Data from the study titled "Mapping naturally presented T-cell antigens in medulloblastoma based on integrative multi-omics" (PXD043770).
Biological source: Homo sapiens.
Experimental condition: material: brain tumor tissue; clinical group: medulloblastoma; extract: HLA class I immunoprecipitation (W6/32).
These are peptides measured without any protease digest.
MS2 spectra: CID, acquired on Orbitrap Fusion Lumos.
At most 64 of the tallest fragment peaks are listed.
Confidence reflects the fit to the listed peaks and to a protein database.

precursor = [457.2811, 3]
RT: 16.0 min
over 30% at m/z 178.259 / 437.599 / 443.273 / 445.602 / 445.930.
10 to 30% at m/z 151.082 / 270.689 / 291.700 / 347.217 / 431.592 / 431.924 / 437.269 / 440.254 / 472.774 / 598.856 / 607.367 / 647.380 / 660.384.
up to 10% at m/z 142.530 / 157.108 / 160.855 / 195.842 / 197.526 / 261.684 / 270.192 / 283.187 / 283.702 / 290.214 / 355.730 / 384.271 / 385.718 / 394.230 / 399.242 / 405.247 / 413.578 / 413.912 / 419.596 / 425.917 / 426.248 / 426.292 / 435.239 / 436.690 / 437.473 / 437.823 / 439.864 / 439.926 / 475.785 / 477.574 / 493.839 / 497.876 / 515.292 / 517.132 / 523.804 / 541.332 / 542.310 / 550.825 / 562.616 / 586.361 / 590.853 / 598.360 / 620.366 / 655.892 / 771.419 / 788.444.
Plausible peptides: {"RLRRQPKYPR": 0.99}
Elemental formula: C60H104N24O13; Monoisotopic mass: 1368.8215 Da; Error: +0.0 ppm; Taxon: Homo sapiens
Peak annotations: y(1)-H2O (157.108), b(2) (270.192), b(4)-NH3++ (283.187), b(4)++ (291.700), b(5)-NH3++ (347.217), b(5)++ (355.730), y(9)+++ (405.247), b(3) (426.292), y(3) (435.239), y(7)++ (472.774), y(8)-NH3++ (542.310), y(8)++ (550.825), b(9)++ (598.360), y(9)-NH3++ (598.856), y(9)++ (607.367), y(5) (660.384), y(6)-NH3 (771.419), y(6) (788.444)